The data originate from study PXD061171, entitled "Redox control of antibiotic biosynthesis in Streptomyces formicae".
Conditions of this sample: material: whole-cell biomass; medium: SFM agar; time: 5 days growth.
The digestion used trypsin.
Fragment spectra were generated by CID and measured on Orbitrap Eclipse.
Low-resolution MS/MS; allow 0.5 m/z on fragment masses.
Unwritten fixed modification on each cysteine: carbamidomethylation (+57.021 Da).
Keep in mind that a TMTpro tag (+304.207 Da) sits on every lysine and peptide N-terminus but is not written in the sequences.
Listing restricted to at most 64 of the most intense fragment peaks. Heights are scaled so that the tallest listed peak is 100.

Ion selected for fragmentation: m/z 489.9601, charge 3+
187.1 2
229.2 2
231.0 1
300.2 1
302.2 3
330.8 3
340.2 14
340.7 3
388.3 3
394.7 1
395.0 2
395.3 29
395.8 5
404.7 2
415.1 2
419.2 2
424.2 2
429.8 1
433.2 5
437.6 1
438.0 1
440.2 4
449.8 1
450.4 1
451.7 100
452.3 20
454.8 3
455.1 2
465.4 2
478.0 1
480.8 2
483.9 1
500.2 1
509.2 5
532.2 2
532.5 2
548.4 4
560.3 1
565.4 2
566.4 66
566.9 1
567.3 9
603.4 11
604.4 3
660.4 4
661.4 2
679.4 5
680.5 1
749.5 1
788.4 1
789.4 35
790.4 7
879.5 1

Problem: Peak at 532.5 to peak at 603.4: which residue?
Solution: The gap is 70.9, which matches alanine (A), residue mass 71.0.

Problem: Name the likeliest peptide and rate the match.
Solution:
* NIAGELDK (high, 99%)

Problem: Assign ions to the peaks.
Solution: 330.8 b4^2; 340.2 y3^2; 395.3 b5^2; 404.7 y4^2; 433.2 y5^2; 451.7 b6^2; 509.2 b7^2; 532.5 b2; 548.4 y2-18; 566.4 y2; 603.4 b3; 604.4 b3 iso1; 660.4 b4; 679.4 y3; 680.5 y3 iso1; 789.4 b5

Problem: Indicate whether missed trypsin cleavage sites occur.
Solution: There are none.

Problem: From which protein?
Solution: Small secreted protein (KY5_4363, A0A291QCF2), residues 149 to 156.